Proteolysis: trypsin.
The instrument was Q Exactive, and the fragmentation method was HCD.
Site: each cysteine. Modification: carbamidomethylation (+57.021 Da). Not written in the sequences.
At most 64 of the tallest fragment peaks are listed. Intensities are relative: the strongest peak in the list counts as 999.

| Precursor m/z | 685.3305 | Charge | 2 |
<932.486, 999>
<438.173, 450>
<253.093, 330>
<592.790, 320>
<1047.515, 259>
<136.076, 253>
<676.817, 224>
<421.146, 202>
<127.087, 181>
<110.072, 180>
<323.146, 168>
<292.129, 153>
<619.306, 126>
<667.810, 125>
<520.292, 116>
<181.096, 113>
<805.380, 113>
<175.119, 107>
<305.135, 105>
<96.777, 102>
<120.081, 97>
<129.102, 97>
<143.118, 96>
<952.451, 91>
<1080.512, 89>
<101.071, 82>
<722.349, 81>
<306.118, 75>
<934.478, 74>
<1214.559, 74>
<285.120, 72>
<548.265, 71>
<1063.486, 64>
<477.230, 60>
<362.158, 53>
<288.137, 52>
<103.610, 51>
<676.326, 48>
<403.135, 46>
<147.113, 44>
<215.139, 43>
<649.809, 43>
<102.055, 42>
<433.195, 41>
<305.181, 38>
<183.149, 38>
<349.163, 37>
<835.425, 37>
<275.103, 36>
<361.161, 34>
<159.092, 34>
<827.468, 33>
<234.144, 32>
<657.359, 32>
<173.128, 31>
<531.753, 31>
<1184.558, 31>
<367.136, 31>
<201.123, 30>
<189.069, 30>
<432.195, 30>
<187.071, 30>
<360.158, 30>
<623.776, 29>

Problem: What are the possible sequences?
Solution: ANHDPISDMLTR
Conf.: firm, 99%

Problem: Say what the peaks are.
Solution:
175.119,y1
520.292,y4
722.349,y6
932.486,y8
1047.515,y9
592.790,y10 2+
649.809,y11 2+
323.146,b3
438.173,b4
305.135,b3-H2O
306.118,b3-NH3
421.146,b4-NH3
676.326,prec-H2O 2+
676.817,prec-NH3 2+
173.128,internal IS-CO
201.123,internal IS
215.139,internal LT
253.093,internal HD
360.158,internal DML
367.136,internal NHD
110.072,H immonium

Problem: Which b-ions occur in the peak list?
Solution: b3 and b4.